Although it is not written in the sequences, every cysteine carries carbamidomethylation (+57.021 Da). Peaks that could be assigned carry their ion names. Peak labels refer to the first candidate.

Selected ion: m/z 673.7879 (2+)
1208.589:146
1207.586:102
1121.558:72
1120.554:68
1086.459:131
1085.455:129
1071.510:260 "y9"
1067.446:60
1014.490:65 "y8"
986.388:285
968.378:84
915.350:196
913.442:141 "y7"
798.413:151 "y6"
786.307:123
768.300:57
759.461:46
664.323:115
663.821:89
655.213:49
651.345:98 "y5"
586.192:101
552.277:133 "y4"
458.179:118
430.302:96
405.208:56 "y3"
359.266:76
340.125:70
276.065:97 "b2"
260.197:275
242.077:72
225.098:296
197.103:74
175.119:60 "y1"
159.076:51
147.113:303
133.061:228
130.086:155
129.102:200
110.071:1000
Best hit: DCGTDFVFTER 99%
Formula: C57H83N15O21S | Error: +0.3 ppm | Intensity explained: 18% | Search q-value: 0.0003 | Neutral mass: 1345.561 Da | Residues the ladder does not order: D1-C2, T9-E10
Probable co-eluting peptide: HSDMDSLEAVLK [z=2] - y1 147.113, b2 225.098, y2 260.197, b3 340.125, y3 359.266, y4 430.302, b5 586.192, y7 759.461, b7 786.307, b8 915.350, b9 986.388, b10 1085.455, y10 1120.554, y11 1207.586

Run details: Digestion protease: trypsin. The fragmentation method was HCD, and the measurements were made on Orbitrap Exploris 480.